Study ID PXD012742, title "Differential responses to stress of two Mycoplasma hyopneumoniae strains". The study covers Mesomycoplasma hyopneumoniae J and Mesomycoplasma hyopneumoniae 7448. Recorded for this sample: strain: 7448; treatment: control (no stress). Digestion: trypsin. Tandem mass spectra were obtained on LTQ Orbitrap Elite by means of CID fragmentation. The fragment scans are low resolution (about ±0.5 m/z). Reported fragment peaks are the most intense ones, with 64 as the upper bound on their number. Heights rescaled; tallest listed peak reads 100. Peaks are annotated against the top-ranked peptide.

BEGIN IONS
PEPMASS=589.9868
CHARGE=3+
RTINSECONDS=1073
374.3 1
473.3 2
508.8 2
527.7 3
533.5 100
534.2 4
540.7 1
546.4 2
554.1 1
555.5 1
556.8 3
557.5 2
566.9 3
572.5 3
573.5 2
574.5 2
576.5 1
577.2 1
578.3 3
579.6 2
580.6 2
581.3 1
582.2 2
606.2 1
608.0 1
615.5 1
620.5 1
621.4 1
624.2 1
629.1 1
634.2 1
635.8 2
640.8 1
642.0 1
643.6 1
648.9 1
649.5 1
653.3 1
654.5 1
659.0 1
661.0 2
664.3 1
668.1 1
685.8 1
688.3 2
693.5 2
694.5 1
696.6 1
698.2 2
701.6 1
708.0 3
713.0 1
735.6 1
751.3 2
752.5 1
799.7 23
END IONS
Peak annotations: 533.5 -> y14+++, 799.7 -> y14++
Candidates, best first:
1. VAPNNQKPIADFVAQR	near certain, 99%
Modified residues: none
Calculated monoisotopic mass: 1766.9428 Da
Matched intensity: 59%
Protein match: FMN-dependent NADH:quinone oxidoreductase (azoR, Q4A9N3)
Location: 175-190
Species: Mesomycoplasma hyopneumoniae
Order not fixed by the main ion series: V1-A2, P3-R16